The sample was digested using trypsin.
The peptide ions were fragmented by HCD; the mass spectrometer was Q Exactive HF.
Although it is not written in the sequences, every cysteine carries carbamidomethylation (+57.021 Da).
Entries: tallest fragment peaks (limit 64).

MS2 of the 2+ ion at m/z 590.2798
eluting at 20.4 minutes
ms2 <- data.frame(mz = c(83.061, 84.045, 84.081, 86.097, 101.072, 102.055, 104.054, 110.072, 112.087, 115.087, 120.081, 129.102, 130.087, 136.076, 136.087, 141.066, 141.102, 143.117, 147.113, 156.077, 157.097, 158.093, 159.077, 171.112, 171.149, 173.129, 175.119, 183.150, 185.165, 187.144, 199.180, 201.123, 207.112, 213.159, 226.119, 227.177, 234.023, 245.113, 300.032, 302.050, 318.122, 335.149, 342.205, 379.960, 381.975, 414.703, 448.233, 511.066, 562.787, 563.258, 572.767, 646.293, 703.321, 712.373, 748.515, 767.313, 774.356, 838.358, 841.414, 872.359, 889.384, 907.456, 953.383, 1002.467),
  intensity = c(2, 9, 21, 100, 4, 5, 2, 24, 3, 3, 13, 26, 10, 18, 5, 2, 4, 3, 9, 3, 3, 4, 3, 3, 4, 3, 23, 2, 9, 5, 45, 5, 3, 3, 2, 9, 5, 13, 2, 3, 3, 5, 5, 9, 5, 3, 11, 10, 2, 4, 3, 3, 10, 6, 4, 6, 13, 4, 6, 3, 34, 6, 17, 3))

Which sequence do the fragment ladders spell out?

Neutral mass 1178.545 Da (precursor m/z 590.2798, 2+).

Here is the y series, read from the C-terminus and starting from water plus a proton (19.018):
y1 175.119: +156.101 = R
y2 335.149: +160.030 = C(+57.02)
y3 448.233: +113.084 = L/I
y4 563.258: +115.025 = D
y6 767.313: +204.055 = a gap that may be G + M(+15.99) (this step gives no order)
y7 838.358: +71.045 = A
y8 953.383: +115.025 = D
Spacing between the final y ion and MH+: 226.17 = a gap consistent with L/I + L/I

b ions read from the N-terminal end; the starting point is a proton (1.007):
b2 227.177: +226.170 = a gap consistent with L/I + L/I
b3 342.205: +115.028 = D

Combined: [226.170 Da]DA[204.055 Da]DLCR. These steps give only the mass of each gap. Any L could be I.

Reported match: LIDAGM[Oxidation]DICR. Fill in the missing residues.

The gap of 226.170 is LI, calculated 226.168.
The gap of 204.055 is GM[Oxidation], calculated 204.057.
Total: 1178.542 Da calculated, 1178.545 Da from the precursor.

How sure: 99%
Fragment matches:
175.12	y1
335.15	y2
448.23	y3
563.26	y4
767.31	y6
838.36	y7
953.38	y8
227.18	b2
342.21	b3
158.09	y1-NH3
318.12	y2-NH3
703.32	y6-CH4SO
774.36	y7-CH4SO
889.38	y8-CH4SO
1002.47	y9-CH4SO
199.18	a2
86.10	imm L/I
104.05	imm M
112.09	imm R-NH3